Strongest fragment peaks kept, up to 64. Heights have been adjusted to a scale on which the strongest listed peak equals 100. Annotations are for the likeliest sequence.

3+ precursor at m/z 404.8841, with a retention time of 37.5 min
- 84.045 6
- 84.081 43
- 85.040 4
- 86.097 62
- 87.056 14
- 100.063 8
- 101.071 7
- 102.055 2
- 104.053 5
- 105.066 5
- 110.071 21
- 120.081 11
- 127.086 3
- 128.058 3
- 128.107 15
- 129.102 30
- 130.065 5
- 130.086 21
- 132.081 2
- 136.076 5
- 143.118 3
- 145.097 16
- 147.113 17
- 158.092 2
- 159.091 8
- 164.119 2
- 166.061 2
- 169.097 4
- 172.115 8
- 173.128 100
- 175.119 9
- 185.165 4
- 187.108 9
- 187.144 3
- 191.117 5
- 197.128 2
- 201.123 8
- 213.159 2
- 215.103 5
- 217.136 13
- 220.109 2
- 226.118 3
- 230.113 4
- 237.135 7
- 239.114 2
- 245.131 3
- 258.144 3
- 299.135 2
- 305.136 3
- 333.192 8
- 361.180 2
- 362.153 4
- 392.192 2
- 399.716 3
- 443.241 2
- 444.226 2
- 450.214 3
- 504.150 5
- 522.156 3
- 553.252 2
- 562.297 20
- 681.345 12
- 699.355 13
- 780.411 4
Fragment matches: a2 173.128, Imm-L/I 86.097, Imm-K-NH3 84.081, y1-H2O 129.102, Imm-H 110.071, y1-NH3 130.086, y4 562.297, y1 147.113, y5 699.355, y5-H2O 681.345, internal VD-CO 187.108, b2 201.123, Imm-W 159.091, y2 333.192, Imm-Q 101.071, internal VH 237.135, Imm-Q-NH3 84.045, internal VD 215.103, y6-H2O 780.411, internal IV-CO 185.165, internal TQ 230.113, y6²⁺ 399.716, y3-H2O 443.241, internal HT 239.114, internal HTQW 553.252, y3-NH3 444.226, internal IV 213.159
Call: SIVDVHTQWK
Reliability: 0.99
Modified residues: none | Calculated monoisotopic mass: 1211.6299 Da | Share of listed intensity explained: 70% | Bonds covered: 6 of 9 | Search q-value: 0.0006

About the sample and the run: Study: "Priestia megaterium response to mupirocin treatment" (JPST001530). The origin of the sample is Priestia megaterium NBRC 15308 = ATCC 14581. The study examines the expression of two isoleucyl-tRNA synthetase genes (ileS1, constitutive; ileS2, stress-induced and conferring mupirocin resistance) in Priestia megaterium. Cells were grown under control conditions and with mupirocin, and their proteomes were analysed. The sample: strain: NBRC 15308 (ATCC 14581). Enzymatic digestion was performed using trypsin. Source instrument: Q Exactive.